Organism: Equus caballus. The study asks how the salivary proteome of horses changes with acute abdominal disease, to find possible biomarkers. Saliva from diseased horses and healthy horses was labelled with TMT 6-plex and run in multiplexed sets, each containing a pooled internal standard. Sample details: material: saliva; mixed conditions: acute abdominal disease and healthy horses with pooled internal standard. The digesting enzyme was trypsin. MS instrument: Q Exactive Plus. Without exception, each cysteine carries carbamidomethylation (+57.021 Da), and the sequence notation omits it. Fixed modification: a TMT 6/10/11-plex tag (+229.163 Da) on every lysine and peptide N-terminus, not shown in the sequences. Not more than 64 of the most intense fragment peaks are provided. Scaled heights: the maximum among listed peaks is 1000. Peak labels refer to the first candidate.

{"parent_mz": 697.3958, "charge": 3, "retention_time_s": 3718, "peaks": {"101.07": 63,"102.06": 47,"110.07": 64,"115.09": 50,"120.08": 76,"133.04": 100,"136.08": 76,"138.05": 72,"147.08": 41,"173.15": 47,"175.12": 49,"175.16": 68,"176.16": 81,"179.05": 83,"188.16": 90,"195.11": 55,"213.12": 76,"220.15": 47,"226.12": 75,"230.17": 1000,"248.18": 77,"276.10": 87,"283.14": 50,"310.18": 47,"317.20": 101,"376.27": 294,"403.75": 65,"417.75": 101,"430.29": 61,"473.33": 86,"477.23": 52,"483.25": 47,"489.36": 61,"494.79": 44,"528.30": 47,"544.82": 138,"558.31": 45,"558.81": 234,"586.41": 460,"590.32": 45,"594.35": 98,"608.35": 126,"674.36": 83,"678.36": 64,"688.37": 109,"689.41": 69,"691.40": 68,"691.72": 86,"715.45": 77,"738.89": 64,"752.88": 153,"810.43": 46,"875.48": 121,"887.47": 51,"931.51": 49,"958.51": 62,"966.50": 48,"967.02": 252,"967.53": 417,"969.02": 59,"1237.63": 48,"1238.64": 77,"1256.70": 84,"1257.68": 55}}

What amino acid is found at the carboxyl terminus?
Lysine, i.e. K.

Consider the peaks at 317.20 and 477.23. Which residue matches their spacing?
The gap is 160.03, which matches cysteine (C) with carbamidomethylation, residue mass 160.03.

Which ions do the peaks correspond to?
376.27 -> y1+, 489.36 -> y2+, 586.41 -> y3+, 715.45 -> y4+, 875.48 -> y5+, 317.20 -> b1+, 477.23 -> b2+, 417.75 -> b3++, 494.79 -> b5++, 558.81 -> b6++, 608.35 -> b7++, 688.37 -> b8++, 752.88 -> b9++, 691.72 -> p-NH3+++, 283.14 -> int(PGQ), 101.07 -> Imm-Q, 102.06 -> Imm-E, 133.04 -> Imm-C(cam), 230.17 -> whole tag

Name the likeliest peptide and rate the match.
SCKPGQVCEPLK
Probability: 0.99